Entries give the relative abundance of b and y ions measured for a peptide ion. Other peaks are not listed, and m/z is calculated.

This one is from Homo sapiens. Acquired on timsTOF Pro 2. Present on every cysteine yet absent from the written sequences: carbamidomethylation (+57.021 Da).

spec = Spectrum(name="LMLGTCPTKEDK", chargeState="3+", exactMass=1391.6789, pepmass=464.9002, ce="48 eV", mzs=[262.1397,359.1925,391.1823,439.2078,519.2773,620.3250,717.3777,877.4084,1035.4775], intensities=[74,100,75,62,71,30,46,40,86], annotation=["y2","y6^2","y3","y7^2","y4","y5","y6","y7","y9"])

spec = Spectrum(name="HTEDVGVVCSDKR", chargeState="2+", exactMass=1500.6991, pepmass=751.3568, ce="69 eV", mzs=[239.1139,303.2139,368.1565,418.2408,483.1834,505.2729,582.2518,639.2733,665.3035,764.3719,837.4101,863.4404,920.4619,997.4407,1019.5302,1134.5571,1199.4998,1263.5997,1364.6475], intensities=[50,100,55,42,76,24,33,15,39,39,28,20,13,22,24,36,18,29,27], annotation=["b2","y2","b3","y3","b4","y4","b5","b6","y5","y6","b8","y7","y8","b9","y9","y10","b11","y11","y12"])

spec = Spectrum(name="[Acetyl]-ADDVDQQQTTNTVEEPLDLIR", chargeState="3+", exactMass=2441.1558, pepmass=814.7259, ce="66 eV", mzs=[229.0819,288.2030,344.1089,401.2871,516.3140,629.3981,726.4509,855.4935,984.5360,1083.6045,1500.7904], intensities=[96,93,81,76,82,33,78,85,100,73,91], annotation=["b2","y2","b3","y3","y4","y5","y6","y7","y8","y9","y13"])

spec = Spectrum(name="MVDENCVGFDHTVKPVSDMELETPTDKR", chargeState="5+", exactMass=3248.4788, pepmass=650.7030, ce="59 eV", mzs=[175.1190,303.2139,418.2408,475.1857,616.3413,717.3890,846.4316,959.5156,1088.5582,1421.6577], intensities=[100,44,52,66,56,48,77,51,41,23], annotation=["y1","y2","y3","b4","y5","y6","y7","y8","y9","y12"])